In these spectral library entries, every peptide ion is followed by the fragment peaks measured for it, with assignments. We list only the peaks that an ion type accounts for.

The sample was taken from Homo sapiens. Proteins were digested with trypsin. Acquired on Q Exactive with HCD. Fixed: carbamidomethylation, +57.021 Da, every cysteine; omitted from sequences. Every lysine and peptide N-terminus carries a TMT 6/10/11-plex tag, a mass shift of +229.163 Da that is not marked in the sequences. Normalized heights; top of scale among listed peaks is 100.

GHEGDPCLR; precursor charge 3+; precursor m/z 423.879
<pre>
(158.092, 7) (y1-NH3)
(175.119, 29) (y1)
(212.629, 28) (b2++)
(230.096, 7) (PC-CO internal)
(230.170, 36) (intact tag)
(246.127, 8) (CL-CO internal)
(258.090, 18) (PC internal)
(259.197, 7) (a1)
(268.145, 1) (b3-H2O++)
(271.176, 1) (y2-NH3)
(273.147, 11) (y4++)
(274.121, 4) (CL internal)
(277.150, 16) (b3++)
(287.191, 35) (b1)
(288.204, 12) (y2)
(296.655, 2) (b4-H2O++)
(305.660, 15) (b4++)
(354.169, 8) (b5-H2O++)
(363.174, 16) (b5++)
(371.174, 2) (PCL internal)
(396.255, 33) (a2)
(431.207, 7) (y3-NH3)
(448.234, 27) (y3)
(528.260, 9) (y4-NH3)
(545.286, 100) (y4)
(553.293, 5) (b3)
(717.336, 5) (y6)
(725.342, 9) (b5)
</pre>
Conf.: almost certain

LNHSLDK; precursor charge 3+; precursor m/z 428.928
<pre>
(230.170, 48) (intact tag)
(289.169, 10) (b3-NH3++)
(297.682, 17) (b3++)
(315.260, 10) (a1)
(332.192, 9) (b4-H2O++)
(332.684, 2) (b4-NH3++)
(341.197, 8) (b4++)
(343.254, 20) (b1)
(376.276, 54) (y1)
(457.298, 100) (b2)
(473.292, 2) (y2-H2O)
(491.303, 38) (y2)
(566.362, 7) (a3)
(577.326, 3) (b3-NH3)
(594.355, 3) (b3)
(604.388, 17) (y3)
(691.420, 14) (y4)
</pre>
Conf.: almost certain

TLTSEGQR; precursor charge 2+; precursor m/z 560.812
<pre>
(157.108, 4) (y1-H2O)
(158.092, 27) (y1-NH3)
(171.076, 2) (TS-H2O internal)
(175.119, 96) (y1)
(186.087, 21) (GQ internal)
(189.087, 3) (TS internal)
(199.072, 4) (SE-H2O internal)
(217.082, 10) (SE internal)
(230.170, 100) (intact tag)
(286.151, 12) (y2-NH3)
(303.177, 3) (y2)
(303.223, 21) (a1)
(331.218, 62) (b1)
(343.172, 12) (y3-NH3)
(360.199, 92) (y3)
(416.308, 9) (a2)
(426.292, 2) (b2-H2O)
(444.302, 34) (b2)
(472.217, 3) (y4-NH3)
(489.241, 4) (y4)
(517.354, 3) (a3)
(527.340, 12) (b3-H2O)
(545.349, 51) (b3)
(551.806, 39) (precursor-H2O++)
(576.273, 14) (y5)
(604.388, 12) (a4)
(614.371, 22) (b4-H2O)
(632.382, 42) (b4)
(659.313, 3) (y6-H2O)
(677.320, 25) (y6)
(733.430, 28) (a5)
(743.415, 12) (b5-H2O)
(761.424, 58) (b5)
(790.403, 37) (y7)
(800.435, 3) (b6-H2O)
(818.445, 36) (b6)
</pre>
Conf.: almost certain

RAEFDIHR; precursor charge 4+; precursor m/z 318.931
<pre>
(120.081, 66) (Imm-F)
(156.592, 40) (y2++)
(157.108, 6) (y1-H2O)
(158.092, 10) (y1-NH3)
(175.119, 74) (y1)
(193.639, 12) (b1++)
(213.135, 13) (y3++)
(229.158, 6) (b2++)
(230.170, 32) (intact tag)
(251.149, 2) (IH internal)
(263.102, 1) (FD internal)
(293.679, 79) (b3++)
(294.166, 11) (y2-H2O)
(295.151, 12) (y2-NH3)
(312.178, 100) (y2)
(367.213, 13) (b4++)
(415.722, 1) (b5-H2O++)
(424.726, 72) (b5++)
(425.262, 10) (y3)
(440.282, 20) (b2-NH3)
(540.287, 3) (y4)
(558.356, 2) (a3)
(569.324, 31) (b3-NH3)
(586.350, 4) (b3)
(716.392, 2) (b4-NH3)
(733.420, 2) (b4)
</pre>
Conf.: almost certain

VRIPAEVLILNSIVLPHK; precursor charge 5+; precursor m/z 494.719
<pre>
(173.129, 9) (SI-CO internal)
(174.087, 4) (NS-CO internal)
(183.113, 2) (SI-H2O internal)
(184.072, 2) (NS-H2O internal)
(185.165, 8) (VL-CO internal)
(199.180, 1) (LI-CO internal)
(201.124, 13) (SI internal)
(202.083, 7) (NS internal)
(207.124, 1) (PH-CO internal)
(213.160, 7) (VL internal)
(227.175, 1) (LI internal)
(228.134, 5) (LN internal)
(230.170, 15) (intact tag)
(235.119, 8) (PH internal)
(243.173, 1) (b2++)
(257.171, 39) (y2++)
(280.129, 1) (PAE-H2O internal)
(282.182, 1) (IPA internal)
(297.156, 11) (LNS-H2O internal)
(298.139, 7) (PAE internal)
(300.192, 9) (SIV internal)
(305.698, 56) (y3++)
(315.167, 21) (LNS internal)
(362.239, 8) (y4++)
(376.276, 48) (y1)
(383.761, 4) (b5++)
(397.207, 5) (PAEV internal)
(411.224, 3) (IPAE internal)
(411.773, 4) (y5++)
(414.235, 6) (NSIV internal)
(448.282, 90) (b6++)
(468.314, 1) (y6++)
(485.342, 1) (b2)
(497.816, 70) (b7++)
(510.290, 2) (PAEVL internal)
(513.335, 31) (y2)
(554.358, 100) (b8++)
(560.343, 1) (y8-NH3++)
(568.853, 1) (y8++)
(581.398, 6) (b3-NH3)
(592.377, 2) (y14+++)
(610.388, 91) (y3)
(610.900, 21) (b9++)
(667.439, 5) (b10++)
(723.473, 9) (y4)
(822.540, 6) (y5)
(867.562, 5) (a6)
(878.532, 4) (b6-NH3)
(895.557, 30) (b6)
(966.629, 4) (a7)
(994.625, 24) (b7)
(1079.716, 10) (a8)
(1107.709, 14) (b8)
(1220.784, 3) (b9)
</pre>
Conf.: almost certain